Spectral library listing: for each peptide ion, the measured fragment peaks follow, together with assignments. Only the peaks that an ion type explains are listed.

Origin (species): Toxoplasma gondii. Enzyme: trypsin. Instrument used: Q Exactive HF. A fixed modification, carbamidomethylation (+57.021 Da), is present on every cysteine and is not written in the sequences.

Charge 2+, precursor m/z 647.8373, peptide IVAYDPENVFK
(1082.508, 45) = y9+, (1011.487, 13) = y8+, (848.406, 18) = y7+, (733.386, 65) = y6+, (636.335, 6) = y5+, (507.294, 7) = y4+, (506.234, 8) = y8++, (440.212, 16) = int. PENV,
(341.145, 10) = int. PEN, (294.181, 6) = y2+, (284.198, 10) = b3+, (213.159, 53) = b2+, (185.165, 100) = a2+, (147.113, 9) = y1+, (136.075, 16) = immonium Y, (129.102, 6) = y1-H2O+,
(120.081, 6) = immonium F, (102.055, 15) = immonium E
Probability: 99%

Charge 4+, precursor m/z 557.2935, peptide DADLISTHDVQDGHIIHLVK
(1258.706, 12) = y11+, (849.938, 30) = y15++, (755.902, 25) = y13++, (722.487, 16) = y6+, (687.382, 12) = y12++, (609.403, 21) = y5+, (567.302, 19) = y15+++ isotope, (566.971, 10) = y15+++,
(504.278, 11) = y13+++, (496.325, 16) = y4+, (458.793, 11) = y8++, (441.175, 19) = int. STHD, (359.266, 8) = y3+, (302.099, 42) = b3+, (246.181, 18) = y2+, (187.071, 44) = b2+,
(159.076, 100) = a2+
Probability: 99%

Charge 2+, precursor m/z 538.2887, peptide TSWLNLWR
(887.489, 66) = y6+, (701.405, 100) = y5+, (588.326, 78) = y4+, (361.197, 21) = y2+, (175.120, 23) = y1+, (161.092, 46) = a2+, (159.091, 92) = immonium W, (86.097, 55) = immonium L/I
Probability: 99%